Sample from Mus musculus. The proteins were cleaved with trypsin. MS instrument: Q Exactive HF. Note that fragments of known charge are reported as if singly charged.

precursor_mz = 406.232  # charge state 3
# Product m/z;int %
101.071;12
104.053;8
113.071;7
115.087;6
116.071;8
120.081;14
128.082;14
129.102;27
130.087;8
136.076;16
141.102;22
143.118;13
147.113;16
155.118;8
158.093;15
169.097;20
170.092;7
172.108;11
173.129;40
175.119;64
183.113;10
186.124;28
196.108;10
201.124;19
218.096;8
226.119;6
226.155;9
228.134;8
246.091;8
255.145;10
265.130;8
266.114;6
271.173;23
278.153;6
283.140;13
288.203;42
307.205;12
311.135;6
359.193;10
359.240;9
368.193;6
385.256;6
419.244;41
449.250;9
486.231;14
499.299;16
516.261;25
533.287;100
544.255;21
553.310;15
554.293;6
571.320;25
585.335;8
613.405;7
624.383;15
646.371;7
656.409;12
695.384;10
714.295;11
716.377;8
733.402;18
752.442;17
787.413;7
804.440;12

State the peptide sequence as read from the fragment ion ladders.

Given a precursor m/z of 406.232 and a charge of 3+, the neutral mass equals 1215.674 Da.

y-ion series, C-terminus onward, starting at 19.018 (water plus a proton):
y1 175.119: +156.101 = R
y2 288.203: +113.084 = L/I
y3 419.244: +131.041 = M
y4 533.287: +114.043 = N
y5 646.371: +113.084 = L/I
y6 733.402: +87.031 = S
y7 804.440: +71.038 = A
Gap between the last y ion and the whole peptide (MH+): 412.24 = an open gap

b series, read from the N-terminus, starting from a proton (1.007):
b2 228.134: +227.127 = perhaps A + R, or L/I + N, or Q + V (order unknown)
b? 571.320: +343.186 = an open gap

Across the two ladders, b 228.134 to the complement of y 804.440: 185.11 = K(+57.02)

So far the sequence reads {227.127}K[Carbamidomethyl]ASLNMLR, with masses in place of the unread parts. I and L are not distinguished.

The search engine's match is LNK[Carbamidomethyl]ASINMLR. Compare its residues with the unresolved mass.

- LN: calculated 227.127, observed 227.127
Calculated mass 1215.676 Da; observed 1215.674 Da.

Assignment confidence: 0.90
Fragment ions: 533.287 y4; 175.119 y1; 288.203 y2; 419.244 y3; 173.129 internal SI-CO; 516.261 y4-NH3; 571.320 b5; 271.173 y2-NH3; 201.124 internal SI; 733.402 y6; 553.310 b5-H2O; 158.093 y1-NH3; 804.440 y7; 183.113 internal SI-H2O; 246.091 internal NM; 104.053 imm. M; 716.377 y6-NH3; 228.134 b2; 218.096 internal NM-CO; 646.371 y5; 787.413 y7-NH3; 385.256 a3; 554.293 b5-NH3